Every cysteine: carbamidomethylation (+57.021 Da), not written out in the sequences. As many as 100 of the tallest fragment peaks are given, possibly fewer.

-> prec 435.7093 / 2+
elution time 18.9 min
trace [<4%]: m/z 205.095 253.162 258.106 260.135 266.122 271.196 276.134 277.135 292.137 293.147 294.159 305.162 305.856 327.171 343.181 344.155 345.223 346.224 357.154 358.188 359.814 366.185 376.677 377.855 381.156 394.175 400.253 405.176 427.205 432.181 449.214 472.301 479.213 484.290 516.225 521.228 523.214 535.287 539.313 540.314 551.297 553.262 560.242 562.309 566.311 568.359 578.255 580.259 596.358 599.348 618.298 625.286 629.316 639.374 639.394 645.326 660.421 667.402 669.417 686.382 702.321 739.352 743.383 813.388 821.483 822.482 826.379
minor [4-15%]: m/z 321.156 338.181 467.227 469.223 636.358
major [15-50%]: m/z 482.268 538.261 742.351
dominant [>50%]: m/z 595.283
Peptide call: GAFGAEYR
Conf.: high, 99%
Mods: none; Monoisotopic mass: 869.4032 Da; Mass error: +1.0 ppm; Intensity explained: 61%; Protein's organism: Caulobacter vibrioides; Order taken from the database: Y7-R8
Ion assignments: internal FG = 205.095, internal GAE = 258.106, b3 = 276.134, y2-NH3 = 321.156, y2 = 338.181, internal FGAE = 405.176, y3-H2O = 449.214, y3 = 467.227, y4 = 538.261, y5-NH3 = 578.255, y5 = 595.283, y6 = 742.351, y7 = 813.388

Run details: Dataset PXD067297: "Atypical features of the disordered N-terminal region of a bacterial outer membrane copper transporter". Sample species: Caulobacter vibrioides NA1000. Conditions of this sample: strain: NA1000; medium: PYE. The digesting enzyme was trypsin. Mass spectrometer: timsTOF Pro.